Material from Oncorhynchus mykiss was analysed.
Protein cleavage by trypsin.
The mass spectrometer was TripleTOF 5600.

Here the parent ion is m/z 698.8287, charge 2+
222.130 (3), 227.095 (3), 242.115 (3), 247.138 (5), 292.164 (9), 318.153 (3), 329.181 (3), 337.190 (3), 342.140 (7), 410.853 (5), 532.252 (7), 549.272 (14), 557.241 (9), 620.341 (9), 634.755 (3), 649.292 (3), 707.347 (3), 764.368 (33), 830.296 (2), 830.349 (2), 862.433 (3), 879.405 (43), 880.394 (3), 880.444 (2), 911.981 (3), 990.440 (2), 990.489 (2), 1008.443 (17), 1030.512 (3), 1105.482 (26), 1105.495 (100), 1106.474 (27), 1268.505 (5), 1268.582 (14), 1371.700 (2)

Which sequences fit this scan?
1. KYPEDGSAPYGGR [0.99]

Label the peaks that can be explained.
292.164 (b2), 532.252 (y5-NH3), 549.272 (y5), 707.347 (y7), 764.368 (y8), 879.405 (y9), 990.440 (y10-H2O), 1008.443 (y10), 1105.495 (y11)

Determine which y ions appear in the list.
y5, y7, y8, y9, y10 and y11.

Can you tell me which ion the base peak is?
What appears at m/z 1105.495 is y11, namely the last 11 residues (PEDGSAPYGGR), charge 1+.

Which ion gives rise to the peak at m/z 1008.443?
m/z 1008.443 is due to y10, that is, the last 10 residues (EDGSAPYGGR), charge 1+.